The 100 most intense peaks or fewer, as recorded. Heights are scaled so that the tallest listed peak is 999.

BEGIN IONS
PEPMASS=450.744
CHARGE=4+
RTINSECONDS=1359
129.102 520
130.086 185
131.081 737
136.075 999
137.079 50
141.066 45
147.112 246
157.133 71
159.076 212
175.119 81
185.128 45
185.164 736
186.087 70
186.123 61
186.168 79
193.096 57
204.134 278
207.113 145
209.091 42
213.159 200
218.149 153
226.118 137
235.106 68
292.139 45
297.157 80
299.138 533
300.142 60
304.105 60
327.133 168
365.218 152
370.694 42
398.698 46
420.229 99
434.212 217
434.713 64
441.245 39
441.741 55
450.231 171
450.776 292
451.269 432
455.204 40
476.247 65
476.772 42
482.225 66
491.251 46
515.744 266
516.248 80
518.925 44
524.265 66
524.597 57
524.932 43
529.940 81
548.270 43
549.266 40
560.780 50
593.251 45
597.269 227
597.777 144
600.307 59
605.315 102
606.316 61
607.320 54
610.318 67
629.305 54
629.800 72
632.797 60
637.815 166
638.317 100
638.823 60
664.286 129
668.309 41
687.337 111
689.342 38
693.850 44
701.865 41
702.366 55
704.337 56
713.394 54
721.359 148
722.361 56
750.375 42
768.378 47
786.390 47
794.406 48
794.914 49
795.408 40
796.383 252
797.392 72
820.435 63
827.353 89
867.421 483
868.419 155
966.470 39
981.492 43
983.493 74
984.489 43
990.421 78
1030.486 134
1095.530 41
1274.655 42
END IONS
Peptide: VIANKPGHYVNNQFAK (near certain, 99%)
Theoretical neutral mass: 1798.9479 Da | Share of listed intensity explained: 37% | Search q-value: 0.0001 | Order taken from the database: V1-I2, A3-N4, P6-G7, N11-Q13
Fragment annotation: y1 at 147.11, y2 at 218.15, y3 at 365.22, y6 at 721.36, y7 at 820.44, y8 at 983.49, y9(2+) at 560.78, y11(2+) at 637.82, y12(2+) at 701.87, y14(2+) at 794.41, y14(3+) at 529.94, b2 at 213.16, y1-18 at 129.10, y1-17 at 130.09, y4-17 at 476.25, y6-17 at 704.34, y8-17 at 966.47, y11-17(2+) at 629.31, y13-17(2+) at 750.38, a2 at 185.16, PGH internal at 292.14, PGHY internal at 455.20, PGHYVN internal at 668.31, Y immonium at 136.08, Y immonium+i at 137.08, a2+i at 186.17, y11(2+)+i at 638.32, y11(2+)+2i at 638.82, y12(2+)+i at 702.37, y6+i at 722.36, y14(2+)+i at 794.91, y8+i at 984.49

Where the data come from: In terms of species, the sample is from Maribacter sp. MAR_2009_72. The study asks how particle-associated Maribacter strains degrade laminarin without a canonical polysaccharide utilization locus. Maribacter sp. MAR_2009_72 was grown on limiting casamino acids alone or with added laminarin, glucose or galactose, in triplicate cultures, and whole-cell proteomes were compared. Sample details: strain: MAR_2009_72 (DSM 29384); material: cells; medium: HaHa_100V with 0.3 g/L casamino acids; treatment: galactose; dose: 2 g/L; time: harvest at OD600 0.25. Proteolysis: trypsin. Instrument: Q Exactive HF; fragmentation: HCD.